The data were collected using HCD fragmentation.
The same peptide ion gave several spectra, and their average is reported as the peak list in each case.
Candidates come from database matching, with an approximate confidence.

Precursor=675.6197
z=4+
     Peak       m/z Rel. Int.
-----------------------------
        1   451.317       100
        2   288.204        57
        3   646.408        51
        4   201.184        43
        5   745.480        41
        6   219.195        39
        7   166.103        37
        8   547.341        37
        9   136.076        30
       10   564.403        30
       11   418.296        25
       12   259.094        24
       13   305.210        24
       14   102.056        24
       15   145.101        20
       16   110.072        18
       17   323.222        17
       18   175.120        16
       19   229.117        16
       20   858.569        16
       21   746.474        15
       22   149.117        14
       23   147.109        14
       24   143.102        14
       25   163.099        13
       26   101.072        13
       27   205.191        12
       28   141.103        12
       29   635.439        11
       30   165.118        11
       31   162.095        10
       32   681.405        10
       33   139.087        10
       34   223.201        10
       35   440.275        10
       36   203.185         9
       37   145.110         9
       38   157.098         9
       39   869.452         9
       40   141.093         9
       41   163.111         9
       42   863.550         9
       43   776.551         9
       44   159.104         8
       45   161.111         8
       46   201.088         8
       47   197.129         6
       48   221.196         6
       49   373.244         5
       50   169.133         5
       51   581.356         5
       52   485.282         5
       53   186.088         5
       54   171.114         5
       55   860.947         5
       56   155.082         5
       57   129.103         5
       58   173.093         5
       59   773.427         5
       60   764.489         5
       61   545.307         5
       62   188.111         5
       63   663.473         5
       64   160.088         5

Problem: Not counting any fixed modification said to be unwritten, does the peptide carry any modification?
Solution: Yep: an iTRAQ 8-plex tag on the N-terminus, oxidation on M11, oxidation on M13 and an iTRAQ 8-plex tag on K20.

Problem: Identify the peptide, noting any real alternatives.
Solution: [iTRAQ8plex]-IEVVIANNDAM[Oxidation]AM[Oxidation]GAVEALK[iTRAQ8plex]
Posterior probability: 99%

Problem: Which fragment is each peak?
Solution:
| m/z | ion |
|---|---|
| 451.317 | y1 |
| 646.408 | b3 |
| 745.480 | b4 |
| 547.341 | b2 |
| 564.403 | y2 |
| 418.296 | b1 |
| 305.210 | intact tag |
| 102.056 | imm. E |
| 858.569 | b5 |
| 746.474 | y4-H2O |
| 635.439 | y3 |
| 863.550 | y5 |
| 764.489 | y4 |

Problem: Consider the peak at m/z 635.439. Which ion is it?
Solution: The peak at m/z 635.439 belongs to y3, i.e. the last 3 residues (ALK), charge 1+.

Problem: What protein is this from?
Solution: D-galactose/methyl-galactoside binding periplasmic protein MglB (mglB, P0AEE5), residues 227 to 246.

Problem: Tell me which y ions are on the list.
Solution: y1, y2, y3, y4 and y5.

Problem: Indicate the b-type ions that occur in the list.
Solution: b1, b2, b3, b4 and b5.